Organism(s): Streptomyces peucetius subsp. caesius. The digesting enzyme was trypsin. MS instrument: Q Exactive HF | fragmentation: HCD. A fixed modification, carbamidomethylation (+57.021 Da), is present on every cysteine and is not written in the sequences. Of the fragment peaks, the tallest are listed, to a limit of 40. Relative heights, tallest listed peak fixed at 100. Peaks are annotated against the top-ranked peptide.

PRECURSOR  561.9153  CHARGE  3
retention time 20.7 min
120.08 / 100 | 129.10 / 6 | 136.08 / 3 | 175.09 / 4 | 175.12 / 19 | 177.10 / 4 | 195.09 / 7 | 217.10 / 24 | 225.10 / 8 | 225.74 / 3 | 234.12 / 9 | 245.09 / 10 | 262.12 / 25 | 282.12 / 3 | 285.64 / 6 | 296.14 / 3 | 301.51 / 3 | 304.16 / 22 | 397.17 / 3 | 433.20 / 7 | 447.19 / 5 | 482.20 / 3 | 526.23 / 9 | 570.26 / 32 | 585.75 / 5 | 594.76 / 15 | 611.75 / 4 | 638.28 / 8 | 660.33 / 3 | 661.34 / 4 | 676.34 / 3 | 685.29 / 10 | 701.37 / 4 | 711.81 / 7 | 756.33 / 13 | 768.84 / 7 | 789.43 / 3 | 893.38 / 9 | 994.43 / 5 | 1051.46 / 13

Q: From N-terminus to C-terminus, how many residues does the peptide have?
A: The peptide is 14 residues long.

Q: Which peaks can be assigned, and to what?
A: 175.12 = y1 | 304.16 = y2 | 433.20 = y3 | 570.26 = y4 | 285.64 = y4++ | 685.29 = y5 | 756.33 = y6 | 893.38 = y7 | 447.19 = y7++ | 994.43 = y8 | 1051.46 = y9 | 526.23 = y9++ | 594.76 = y10++ | 638.28 = y11++ | 711.81 = y12++ | 262.12 = b2 | 585.75 = y10-H2O++ | 245.09 = b2-NH3 | 234.12 = a2 | 195.09 = internal-HG | 225.10 = internal-SH | 282.12 = internal-SHG | 296.14 = internal-HGT | 120.08 = immonium F

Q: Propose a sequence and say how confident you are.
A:
#1 FNFSHGTHADHEER, probability 0.99

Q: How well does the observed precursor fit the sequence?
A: m/z (calc) = 561.9135; error = +3.3 ppm.

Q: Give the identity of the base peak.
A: m/z 120.08 is assigned as immonium F, that is, the immonium ion of phenylalanine.

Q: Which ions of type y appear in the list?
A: y1, y2, y3, y4, y5, y6, y7, y8, y9, y10, y11 and y12.